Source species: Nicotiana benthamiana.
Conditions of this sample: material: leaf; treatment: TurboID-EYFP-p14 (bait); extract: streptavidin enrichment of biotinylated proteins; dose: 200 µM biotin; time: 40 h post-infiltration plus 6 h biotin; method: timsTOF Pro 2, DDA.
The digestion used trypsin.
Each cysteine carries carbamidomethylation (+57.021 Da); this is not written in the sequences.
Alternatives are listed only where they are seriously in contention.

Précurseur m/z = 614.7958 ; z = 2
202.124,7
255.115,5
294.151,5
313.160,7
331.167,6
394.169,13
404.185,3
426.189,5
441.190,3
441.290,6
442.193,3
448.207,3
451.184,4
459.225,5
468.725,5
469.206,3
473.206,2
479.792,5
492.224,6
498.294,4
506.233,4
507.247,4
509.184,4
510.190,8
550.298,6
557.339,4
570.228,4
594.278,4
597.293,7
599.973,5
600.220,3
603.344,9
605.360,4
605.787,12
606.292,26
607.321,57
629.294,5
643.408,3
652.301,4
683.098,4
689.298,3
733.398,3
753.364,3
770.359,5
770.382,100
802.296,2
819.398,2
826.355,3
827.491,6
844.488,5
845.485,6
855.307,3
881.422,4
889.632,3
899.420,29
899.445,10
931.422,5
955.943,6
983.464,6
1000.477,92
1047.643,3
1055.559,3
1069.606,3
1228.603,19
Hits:
- DITEYGEFVR (high, 99%)
PTMs: none
Calculated mass: 1227.5772 Da
Mass error: -0.1 ppm
Cleavages seen: 5 of 9
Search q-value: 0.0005
Measured neutral mass: 1227.577 Da
Order not shown by the fragments: D1-I2, E7-R10
Interpreted peaks: b4-H2O 441.19 | int TEYG 451.18 | y8-NH3++ 492.22 | int ITEY 507.25 | y4 550.30 | precursor-H2O++ 605.79 | precursor-NH3++ 606.29 | y5 607.32 | y6-NH3 753.36 | y6 770.38 | y7-H2O 881.42 | y7 899.42 | y8 1000.48